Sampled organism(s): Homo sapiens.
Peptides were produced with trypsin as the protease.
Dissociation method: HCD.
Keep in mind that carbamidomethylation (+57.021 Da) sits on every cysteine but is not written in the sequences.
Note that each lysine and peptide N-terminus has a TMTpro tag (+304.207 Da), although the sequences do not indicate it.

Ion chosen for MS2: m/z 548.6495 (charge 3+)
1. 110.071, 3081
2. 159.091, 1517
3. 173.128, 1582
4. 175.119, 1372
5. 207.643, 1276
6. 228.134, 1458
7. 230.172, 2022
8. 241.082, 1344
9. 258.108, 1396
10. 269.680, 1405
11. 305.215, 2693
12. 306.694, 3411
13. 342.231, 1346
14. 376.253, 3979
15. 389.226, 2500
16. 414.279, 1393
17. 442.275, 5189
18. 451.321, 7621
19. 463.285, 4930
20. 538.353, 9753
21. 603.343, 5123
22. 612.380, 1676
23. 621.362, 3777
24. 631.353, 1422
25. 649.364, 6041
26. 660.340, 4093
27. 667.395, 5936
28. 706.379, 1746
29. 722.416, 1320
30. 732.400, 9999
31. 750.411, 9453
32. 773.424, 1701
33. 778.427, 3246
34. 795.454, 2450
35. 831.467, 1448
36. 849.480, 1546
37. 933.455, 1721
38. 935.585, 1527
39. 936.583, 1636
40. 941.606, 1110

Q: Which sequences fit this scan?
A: ASWTVQESK
ID confidence: 0.99

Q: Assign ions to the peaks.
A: 732.400: b_4-H2O, 538.353: y_2, 750.411: b_4, 451.321: y_1, 649.364: b_3, 667.395: y_3, 463.285: b_2, 376.253: b_1, 778.427: y_4-NH3, 305.215: cleaved tag, 389.226: y_4-H2O^2, 795.454: y_4, 849.480: b_5, 159.091: imm W, 228.134: VQ internal, 831.467: b_5-H2O, 631.353: b_3-H2O, 269.680: y_2^2, 258.108: QE internal, 722.416: a_4